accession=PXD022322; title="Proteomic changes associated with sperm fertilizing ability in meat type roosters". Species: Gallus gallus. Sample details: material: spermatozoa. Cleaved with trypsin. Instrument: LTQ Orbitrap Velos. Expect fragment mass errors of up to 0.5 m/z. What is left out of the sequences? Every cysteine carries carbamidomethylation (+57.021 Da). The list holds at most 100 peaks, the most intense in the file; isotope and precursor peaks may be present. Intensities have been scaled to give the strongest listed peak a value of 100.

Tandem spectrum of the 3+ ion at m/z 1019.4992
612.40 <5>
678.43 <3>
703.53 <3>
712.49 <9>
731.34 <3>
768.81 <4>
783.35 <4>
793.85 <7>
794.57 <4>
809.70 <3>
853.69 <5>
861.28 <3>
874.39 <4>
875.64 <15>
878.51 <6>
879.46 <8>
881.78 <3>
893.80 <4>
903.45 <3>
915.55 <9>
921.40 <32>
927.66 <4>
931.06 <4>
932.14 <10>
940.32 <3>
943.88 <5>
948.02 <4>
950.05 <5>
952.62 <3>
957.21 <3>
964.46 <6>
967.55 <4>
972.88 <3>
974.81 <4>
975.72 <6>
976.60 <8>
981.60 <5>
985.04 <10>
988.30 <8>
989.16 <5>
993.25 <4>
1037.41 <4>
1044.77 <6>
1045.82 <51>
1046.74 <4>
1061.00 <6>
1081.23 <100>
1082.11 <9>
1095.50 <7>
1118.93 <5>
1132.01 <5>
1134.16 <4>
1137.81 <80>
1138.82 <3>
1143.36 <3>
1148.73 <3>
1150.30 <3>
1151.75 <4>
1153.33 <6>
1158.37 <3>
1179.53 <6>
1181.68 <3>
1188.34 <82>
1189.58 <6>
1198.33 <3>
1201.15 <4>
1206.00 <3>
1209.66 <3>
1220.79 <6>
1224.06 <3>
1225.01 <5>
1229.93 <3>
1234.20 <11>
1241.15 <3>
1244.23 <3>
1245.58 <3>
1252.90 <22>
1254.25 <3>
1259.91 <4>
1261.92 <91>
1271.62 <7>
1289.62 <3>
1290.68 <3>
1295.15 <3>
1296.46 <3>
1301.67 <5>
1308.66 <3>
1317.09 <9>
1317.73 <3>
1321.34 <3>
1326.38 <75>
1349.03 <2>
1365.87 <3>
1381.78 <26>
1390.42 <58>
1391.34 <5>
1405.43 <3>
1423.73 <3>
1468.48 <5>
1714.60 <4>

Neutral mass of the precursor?
3055.476 Da, found by subtracting 1.00728 from the m/z and multiplying the difference by 3.

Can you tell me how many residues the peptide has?
The peptide is 26 residues long.

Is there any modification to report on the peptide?
No, none.

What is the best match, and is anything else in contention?
NYQEFTLANILYYSLKESTTSEQSAR
Chance of being right: 0.99
Competing matches: n/a

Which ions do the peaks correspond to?
| m/z | ion |
|---|---|
| 712.49 | y13++ |
| 783.35 | b6+ |
| 875.64 | y15++ |
| 932.14 | y16++ |
| 967.55 | b8+ |
| 988.30 | y17++ |
| 1045.82 | y18++ |
| 1081.23 | y19++ |
| 1095.50 | y10+ |
| 1137.81 | y20++ |
| 1188.34 | y21++ |
| 1234.20 | b21++ |
| 1252.90 | y22-H2O++ |
| 1261.92 | y22++ |
| 1317.09 | y23-H2O++ |
| 1326.38 | y23++ |
| 1390.42 | y24++ |
| 1423.73 | y13+ |

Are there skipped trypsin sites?
1 (after K16).

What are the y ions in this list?
y10, y13, y15, y16, y17, y18, y19, y20, y21, y22, y23 and y24.

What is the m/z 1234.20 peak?
The signal at m/z 1234.20 corresponds to b21++, namely the first 21 residues (NYQEFTLANILYYSLKESTTS), charge 2+.